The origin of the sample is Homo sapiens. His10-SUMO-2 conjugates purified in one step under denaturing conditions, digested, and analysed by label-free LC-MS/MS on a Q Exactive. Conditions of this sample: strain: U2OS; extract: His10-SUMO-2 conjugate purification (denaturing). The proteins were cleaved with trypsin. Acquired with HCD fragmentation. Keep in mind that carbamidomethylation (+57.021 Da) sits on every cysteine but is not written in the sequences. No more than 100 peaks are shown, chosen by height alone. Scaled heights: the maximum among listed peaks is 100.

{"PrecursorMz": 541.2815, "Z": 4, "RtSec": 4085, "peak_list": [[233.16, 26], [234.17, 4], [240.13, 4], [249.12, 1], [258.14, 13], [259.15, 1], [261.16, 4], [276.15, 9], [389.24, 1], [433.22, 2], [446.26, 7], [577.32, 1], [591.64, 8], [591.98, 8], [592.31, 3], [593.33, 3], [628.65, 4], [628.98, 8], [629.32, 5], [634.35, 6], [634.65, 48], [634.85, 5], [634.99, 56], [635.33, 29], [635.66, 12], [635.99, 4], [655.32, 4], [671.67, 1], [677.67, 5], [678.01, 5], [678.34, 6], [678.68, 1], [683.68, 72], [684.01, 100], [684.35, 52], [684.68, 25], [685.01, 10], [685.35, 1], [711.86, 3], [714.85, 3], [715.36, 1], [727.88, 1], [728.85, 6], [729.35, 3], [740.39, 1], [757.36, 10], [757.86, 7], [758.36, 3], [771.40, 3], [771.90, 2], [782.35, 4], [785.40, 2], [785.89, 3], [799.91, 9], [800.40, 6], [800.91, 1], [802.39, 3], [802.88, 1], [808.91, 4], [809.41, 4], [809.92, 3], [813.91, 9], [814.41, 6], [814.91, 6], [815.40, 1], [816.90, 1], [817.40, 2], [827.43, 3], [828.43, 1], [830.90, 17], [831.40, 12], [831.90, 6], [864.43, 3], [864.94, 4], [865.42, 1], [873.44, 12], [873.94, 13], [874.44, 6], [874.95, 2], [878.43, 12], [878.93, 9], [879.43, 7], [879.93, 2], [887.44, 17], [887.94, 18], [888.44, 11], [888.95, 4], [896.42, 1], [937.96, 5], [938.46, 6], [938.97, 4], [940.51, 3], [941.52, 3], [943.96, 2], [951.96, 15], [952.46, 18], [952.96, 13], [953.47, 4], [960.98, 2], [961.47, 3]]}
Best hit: LFERYGENGRLSFFGLEK - 99%
Modified residues: none
Chemical formula: C100H148N26O28
Monoisotopic mass: 2161.0956 Da
Mass error: +0.6 ppm
Share of listed intensity explained: 69%
Cleavages seen: 13 of 17
Protein: Zinc transporter ZIP10 (SLC39A10, Q9ULF5)
Precursor neutral mass: 2161.097 Da
Assignments: a(2) = 233.16; a(2) iso1 = 234.17; y(2)-H2O = 258.14; y(2)-H2O iso1 = 259.15; b(2) = 261.16; y(2) = 276.15; y(3) = 389.24; internal FER = 433.22; y(4) = 446.26; y(10)(2+) = 577.32; y(15)(3+) = 591.64; y(15)(3+) iso1 = 591.98; y(15)(3+) iso2 = 592.31; y(5) = 593.33; y(11)(2+) = 634.35; y(16)(3+) = 634.65; y(11)(2+) iso1 = 634.85; y(16)(3+) iso1 = 634.99; y(16)(3+) iso2 = 635.33; y(16)(3+) iso3 = 635.66; y(17)(3+) = 683.68; y(17)(3+) iso1 = 684.01; y(17)(3+) iso2 = 684.35; y(17)(3+) iso3 = 684.68; b(12)(2+) = 711.86; y(6) = 740.39; b(13)(2+) = 785.40; y(14)-H2O(2+) = 799.91; y(14)-H2O(2+) iso1 = 800.40; y(14)-H2O(2+) iso2 = 800.91; y(14)(2+) = 808.91; y(14)(2+) iso1 = 809.41; y(14)(2+) iso2 = 809.92; y(7) = 827.43; y(7) iso1 = 828.43; b(15)-H2O(2+) = 878.43; b(15)-H2O(2+) iso1 = 878.93; b(15)-H2O(2+) iso2 = 879.43; b(15)-H2O(2+) iso3 = 879.93; b(15)(2+) = 887.44; b(15)(2+) iso1 = 887.94; b(15)(2+) iso2 = 888.44; b(15)(2+) iso3 = 888.95; y(8) = 940.51; y(8) iso1 = 941.52